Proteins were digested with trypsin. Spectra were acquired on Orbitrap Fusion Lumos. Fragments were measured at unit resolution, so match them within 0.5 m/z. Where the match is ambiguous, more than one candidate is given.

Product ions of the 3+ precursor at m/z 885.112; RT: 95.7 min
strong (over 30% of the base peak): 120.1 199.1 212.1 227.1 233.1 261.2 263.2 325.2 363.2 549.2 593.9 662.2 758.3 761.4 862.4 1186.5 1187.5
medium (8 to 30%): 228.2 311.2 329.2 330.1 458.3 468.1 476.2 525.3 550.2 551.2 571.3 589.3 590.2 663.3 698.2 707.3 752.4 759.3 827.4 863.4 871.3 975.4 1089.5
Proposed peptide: FLNTLYTM(+15.99)GPSPEPNITVLWSEK
Assignment confidence: high, 99%
Formula: C122H185N27O37S
Calculated monoisotopic mass: 2652.3145 Da
Explained intensity: 63%
Bonds covered: 14 of 22
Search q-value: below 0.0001
Precursor neutral mass: 2652.314 Da
Residues whose order the peaks leave open: F1-L2, N3-T4, T7-M8, G9-S11, P12-E13, S21-K23
Identified fragments: [(120.1, "imm F"), (233.1, "a2"), (261.2, "b2"), (363.2, "y3"), (458.3, "b4-H2O"), (476.2, "b4"), (549.2, "y4"), (550.2, "y4 M+1"), (571.3, "b5-H2O"), (589.3, "b5"), (593.9, "y10++"), (662.2, "y5"), (663.3, "y5 M+1"), (707.3, "y12++"), (752.4, "b6"), (761.4, "y6"), (827.4, "y15++"), (862.4, "y7"), (863.4, "y7 M+1"), (975.4, "y8"), (1089.5, "y9"), (1186.5, "y10"), (1187.5, "y10 M+1")]